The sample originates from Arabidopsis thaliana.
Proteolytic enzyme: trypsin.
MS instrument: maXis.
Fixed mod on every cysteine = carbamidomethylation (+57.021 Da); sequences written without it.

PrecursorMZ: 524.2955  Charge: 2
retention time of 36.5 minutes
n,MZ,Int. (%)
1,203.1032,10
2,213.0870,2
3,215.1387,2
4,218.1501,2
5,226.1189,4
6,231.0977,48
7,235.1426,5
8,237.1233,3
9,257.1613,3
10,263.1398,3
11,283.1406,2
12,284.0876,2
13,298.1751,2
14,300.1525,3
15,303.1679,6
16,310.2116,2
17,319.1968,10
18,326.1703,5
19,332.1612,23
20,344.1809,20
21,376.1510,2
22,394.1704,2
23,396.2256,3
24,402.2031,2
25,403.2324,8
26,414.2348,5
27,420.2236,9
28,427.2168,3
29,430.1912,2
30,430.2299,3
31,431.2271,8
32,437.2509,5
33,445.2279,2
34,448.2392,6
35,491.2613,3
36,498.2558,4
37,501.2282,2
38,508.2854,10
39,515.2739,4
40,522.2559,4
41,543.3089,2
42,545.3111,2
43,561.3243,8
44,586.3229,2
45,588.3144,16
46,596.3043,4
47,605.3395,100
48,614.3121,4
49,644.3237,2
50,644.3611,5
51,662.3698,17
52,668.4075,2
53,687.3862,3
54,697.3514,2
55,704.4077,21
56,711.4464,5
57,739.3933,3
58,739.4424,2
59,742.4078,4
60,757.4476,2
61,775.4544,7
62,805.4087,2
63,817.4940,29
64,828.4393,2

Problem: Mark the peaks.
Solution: y3 +YVR (437.2509) | y4 +A (508.2854) | y5 +P (605.3395) | y5(2+) (303.1679) | y6 +V (704.4077) | y7 +L (817.4940) | b2 +TE (231.0977) | b3 +L (344.1809) | y2-NH3 (257.1613) | y3-NH3 (420.2236) | y4-NH3 (491.2613) | y5-NH3 (588.3144) | y6-NH3 (687.3862) | b2-H2O (213.0870) | b3-H2O (326.1703) | a2 (203.1032) | int(YV-CO) (235.1426) | int(YV) (263.1398) | int(LVP) (310.2116) | int(PAY) (332.1612) | int(VPAY) (431.2271)

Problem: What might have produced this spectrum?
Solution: TELVPAYVR
Confidence in the match: 99%

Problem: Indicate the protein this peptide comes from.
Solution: Serine/threonine-protein phosphatase 2A 65 kDa regulatory subunit A beta isoform (PP2AA2, Q38950), residues 279 to 287; it is shared, with other genes numbering 1.

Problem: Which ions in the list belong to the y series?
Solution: y3, y4, y5, y6 and y7.

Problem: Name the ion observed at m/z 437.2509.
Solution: The peak at m/z 437.2509 belongs to y3, i.e. the last 3 residues (YVR), charge 1+.